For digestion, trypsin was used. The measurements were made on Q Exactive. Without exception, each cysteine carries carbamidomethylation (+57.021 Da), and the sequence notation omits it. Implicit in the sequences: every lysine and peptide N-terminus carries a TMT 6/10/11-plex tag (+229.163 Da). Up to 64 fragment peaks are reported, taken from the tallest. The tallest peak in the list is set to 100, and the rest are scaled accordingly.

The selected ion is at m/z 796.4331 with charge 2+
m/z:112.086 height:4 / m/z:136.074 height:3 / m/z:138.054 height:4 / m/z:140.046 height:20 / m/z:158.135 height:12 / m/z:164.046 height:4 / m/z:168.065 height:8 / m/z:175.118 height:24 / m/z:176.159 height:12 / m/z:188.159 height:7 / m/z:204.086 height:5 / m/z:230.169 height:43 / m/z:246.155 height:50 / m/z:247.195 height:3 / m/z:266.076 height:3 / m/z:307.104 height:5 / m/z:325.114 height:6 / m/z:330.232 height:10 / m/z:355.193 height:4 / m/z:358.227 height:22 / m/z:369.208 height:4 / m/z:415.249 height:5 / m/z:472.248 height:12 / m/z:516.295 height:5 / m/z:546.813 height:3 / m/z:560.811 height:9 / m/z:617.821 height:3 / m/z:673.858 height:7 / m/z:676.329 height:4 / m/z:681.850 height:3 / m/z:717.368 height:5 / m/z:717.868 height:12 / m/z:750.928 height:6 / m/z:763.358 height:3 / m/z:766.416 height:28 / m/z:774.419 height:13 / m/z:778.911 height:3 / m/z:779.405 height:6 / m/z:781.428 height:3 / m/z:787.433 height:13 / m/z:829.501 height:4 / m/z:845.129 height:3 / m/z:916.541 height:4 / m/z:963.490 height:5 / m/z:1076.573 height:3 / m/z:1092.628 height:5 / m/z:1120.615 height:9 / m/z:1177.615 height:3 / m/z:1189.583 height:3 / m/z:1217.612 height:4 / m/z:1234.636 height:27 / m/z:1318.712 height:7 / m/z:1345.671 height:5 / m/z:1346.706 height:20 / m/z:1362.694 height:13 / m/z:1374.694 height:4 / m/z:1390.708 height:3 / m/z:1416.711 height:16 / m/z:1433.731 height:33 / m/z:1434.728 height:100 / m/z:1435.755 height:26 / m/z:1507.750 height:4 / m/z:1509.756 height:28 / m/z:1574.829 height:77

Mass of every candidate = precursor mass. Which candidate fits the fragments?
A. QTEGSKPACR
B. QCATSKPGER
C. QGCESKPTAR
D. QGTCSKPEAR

D. Matched b and y ions stand at 4 for A, 4 for B, 9 for C and 18 for D.

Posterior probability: 99%
Matched peaks: {"175.118": "y1", "246.155": "y2", "472.248": "y4", "829.501": "y5", "916.541": "y6", "1076.573": "y7", "1177.615": "y8", "1234.636": "y9", "617.821": "y9(2+)", "358.227": "b1", "415.249": "b2", "516.295": "b3", "676.329": "b4", "763.358": "b5", "1120.615": "b6", "560.811": "b6(2+)", "1346.706": "b8", "673.858": "b8(2+)", "1217.612": "y9-17", "330.232": "a1", "1318.712": "a8", "787.433": "prec-18(2+)", "112.086": "imm R-17", "230.169": "whole tag"}